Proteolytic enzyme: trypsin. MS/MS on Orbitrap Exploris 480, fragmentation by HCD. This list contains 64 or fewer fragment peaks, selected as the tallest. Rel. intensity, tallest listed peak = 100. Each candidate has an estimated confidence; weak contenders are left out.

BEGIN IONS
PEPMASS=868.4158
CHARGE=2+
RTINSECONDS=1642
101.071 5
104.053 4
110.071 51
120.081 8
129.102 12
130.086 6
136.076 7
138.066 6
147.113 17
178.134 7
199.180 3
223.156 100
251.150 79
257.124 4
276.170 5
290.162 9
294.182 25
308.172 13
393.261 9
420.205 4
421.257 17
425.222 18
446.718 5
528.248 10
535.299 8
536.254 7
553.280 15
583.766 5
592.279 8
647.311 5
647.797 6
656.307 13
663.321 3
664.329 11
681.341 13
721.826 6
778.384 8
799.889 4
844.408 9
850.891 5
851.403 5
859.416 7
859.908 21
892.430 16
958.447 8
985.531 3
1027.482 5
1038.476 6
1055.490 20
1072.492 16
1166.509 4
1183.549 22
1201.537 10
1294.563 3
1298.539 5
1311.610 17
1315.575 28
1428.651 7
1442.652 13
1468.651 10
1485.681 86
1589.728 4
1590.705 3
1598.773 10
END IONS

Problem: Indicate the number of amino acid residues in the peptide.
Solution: Length: 14 residues.

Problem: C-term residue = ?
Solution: Lysine (K).

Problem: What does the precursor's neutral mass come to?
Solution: Result 1734.817 Da; calc: (m/z − 1.00728) × 2.

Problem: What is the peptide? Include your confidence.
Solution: HIGINENNYQQMFK [high]

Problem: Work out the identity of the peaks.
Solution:
101.07  Q immonium
104.05  M immonium
110.07  H immonium
120.08  F immonium
129.10  y1-H2O+
130.09  y1-NH3+
136.08  Y immonium
147.11  y1+
223.16  a2+
251.15  b2+
257.12  QQ internal
276.17  y2-H2O+
290.16  b3-H2O+
294.18  y2+
308.17  b3+
393.26  a4+
421.26  b4+
425.22  y3+
446.72  b8++
528.25  b9++
535.30  b5+
536.25  y4-NH3+
553.28  y4+
583.77  b10-NH3++
592.28  b10++
647.31  b6-NH3+
647.80  b11-NH3++
656.31  b11++
681.34  y5+
721.83  b12++
778.38  b7+
799.89  y13++
844.41  y6+
859.42  precursor-H2O++
859.91  precursor-NH3++
892.43  b8+
958.45  y7+
1055.49  b9+
1072.49  y8+
1183.55  b10+
1201.54  y9+
1298.54  y10-NH3+
1311.61  b11+
1315.58  y10+
1428.65  y11+
1442.65  b12+
1468.65  y12-NH3+
1485.68  y12+
1589.73  b13+
1598.77  y13+